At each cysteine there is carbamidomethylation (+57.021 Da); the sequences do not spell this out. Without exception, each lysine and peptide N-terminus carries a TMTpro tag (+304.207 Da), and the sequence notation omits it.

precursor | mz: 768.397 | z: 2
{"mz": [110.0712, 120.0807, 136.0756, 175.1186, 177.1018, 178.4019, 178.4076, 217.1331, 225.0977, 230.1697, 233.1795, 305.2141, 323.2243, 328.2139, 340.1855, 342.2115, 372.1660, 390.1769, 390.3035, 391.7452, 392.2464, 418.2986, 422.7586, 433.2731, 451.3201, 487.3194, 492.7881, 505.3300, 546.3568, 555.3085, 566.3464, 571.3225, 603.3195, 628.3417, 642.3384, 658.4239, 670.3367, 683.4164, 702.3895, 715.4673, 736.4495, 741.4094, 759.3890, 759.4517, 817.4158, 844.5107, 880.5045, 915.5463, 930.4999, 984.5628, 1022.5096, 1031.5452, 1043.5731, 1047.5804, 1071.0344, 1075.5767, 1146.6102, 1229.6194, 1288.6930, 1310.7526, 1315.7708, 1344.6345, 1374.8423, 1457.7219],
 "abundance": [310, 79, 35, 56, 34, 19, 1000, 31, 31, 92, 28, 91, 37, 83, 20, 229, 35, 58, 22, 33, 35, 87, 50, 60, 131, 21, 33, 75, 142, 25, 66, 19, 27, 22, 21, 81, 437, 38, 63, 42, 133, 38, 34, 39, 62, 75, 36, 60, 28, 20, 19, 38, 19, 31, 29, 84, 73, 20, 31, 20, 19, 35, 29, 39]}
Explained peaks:
mz,ion
110.0712,imm. H
305.2141,cleaved tag
418.2986,b1+
1075.5767,b7+
120.0807,imm. F
505.3300,b2+
844.5107,b5+
1146.6102,b8+
915.5463,b6+
390.1769,y3+
715.4673,b4+
372.1660,y3-H2O+
759.3890,precursor-H2O++
1047.5804,a7+
390.3035,a1+
487.3194,b2-H2O+
642.3384,b9++
340.1855,int PLE
Interpretation: LSPLEACAHSF
Est. probability: 99%
PTMs: only the fixed ones; Calculated mass: 1534.7775 Da; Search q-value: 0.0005; Organism: Homo sapiens; Measured neutral mass: 1534.779 Da; Order not shown by the fragments: P3-L4, S10-F11

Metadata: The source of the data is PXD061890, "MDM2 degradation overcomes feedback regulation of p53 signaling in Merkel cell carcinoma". Taxon: Homo sapiens. Proteins were proteolysed with trypsin. The mass spectrometer used was Orbitrap Fusion Lumos, with HCD as the fragmentation method.